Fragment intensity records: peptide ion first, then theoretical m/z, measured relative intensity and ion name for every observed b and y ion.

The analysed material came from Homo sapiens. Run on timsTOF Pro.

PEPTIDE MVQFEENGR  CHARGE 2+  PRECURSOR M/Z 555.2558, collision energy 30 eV
232.14 78 y2
475.23 39 y4
604.27 67 y5
751.34 100 y6
879.40 79 y7
978.46 51 y8

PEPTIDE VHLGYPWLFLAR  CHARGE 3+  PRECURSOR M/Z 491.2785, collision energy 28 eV
237.13 46 b2
350.22 69 b3
359.24 42 y3
407.24 75 b4
506.31 95 y4
570.30 100 b5
619.39 76 y5
667.36 39 b6
805.47 35 y6
853.44 26 b7
966.52 25 b8

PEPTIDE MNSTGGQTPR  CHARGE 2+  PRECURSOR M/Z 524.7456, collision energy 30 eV
333.12 60 b3
558.30 100 y5
615.32 70 y6
716.37 85 y7
777.32 43 b8
803.40 62 y8
917.44 50 y9

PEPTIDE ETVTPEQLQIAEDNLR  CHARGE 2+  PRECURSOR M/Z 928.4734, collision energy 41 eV
288.20 43 y2
330.17 69 b3
431.21 50 b4
517.27 42 y4
646.32 42 y5
717.35 41 y6
830.44 100 y7
898.45 50 b8
958.50 40 y8
1071.58 30 y9
1139.59 37 b10
1199.64 42 y10
1210.63 67 b11
1425.73 45 y12
1526.78 25 y13

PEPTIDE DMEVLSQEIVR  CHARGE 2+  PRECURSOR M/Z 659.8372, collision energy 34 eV
274.19 32 y2
376.12 100 b3
475.19 36 b4
516.31 74 y4
644.37 64 y5
731.40 68 y6
844.49 56 y7
943.56 58 y8
1072.60 60 y9

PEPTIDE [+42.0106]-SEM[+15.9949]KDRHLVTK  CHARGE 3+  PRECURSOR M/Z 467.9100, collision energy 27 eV
299.19 39 y5++
347.23 31 y3
406.13 47 b3
460.31 100 y4
471.71 90 b7++
528.25 61 b8++
597.37 59 y5
628.31 45 b10++
805.35 94 b6
942.41 11 b7
1055.49 29 b8

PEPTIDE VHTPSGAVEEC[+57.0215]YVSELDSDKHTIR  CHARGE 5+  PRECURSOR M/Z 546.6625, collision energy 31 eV
288.20 47 y2
338.18 41 b3
375.20 90 b8++
389.25 100 y3
435.24 95 b4
486.25 51 y8++
504.24 39 b10++
522.27 46 b5
526.31 40 y4
542.79 46 y9++
579.29 43 b6
607.31 47 y10++
650.33 47 b7
650.83 75 y11++
654.40 46 y5
700.36 82 y12++
715.32 26 b13++
749.39 53 b8
769.43 13 y6
856.46 69 y7
878.44 45 b9
937.42 14 b17++
971.49 99 y8
1007.48 44 b10
1084.57 29 y9

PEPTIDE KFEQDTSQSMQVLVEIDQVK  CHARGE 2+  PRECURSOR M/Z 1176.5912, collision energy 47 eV
374.24 83 y3
731.39 98 y6
836.38 59 b7
943.55 100 y8
964.44 78 b8
1042.61 59 y9
1409.64 9 b12

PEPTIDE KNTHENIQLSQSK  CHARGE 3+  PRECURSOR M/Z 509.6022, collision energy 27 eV
449.24 66 y4
481.25 34 b4
562.32 69 y5
583.30 32 b10++
690.38 100 y6
699.85 68 y12++
724.34 38 b6
803.46 37 y7
837.42 76 b7
965.48 54 b8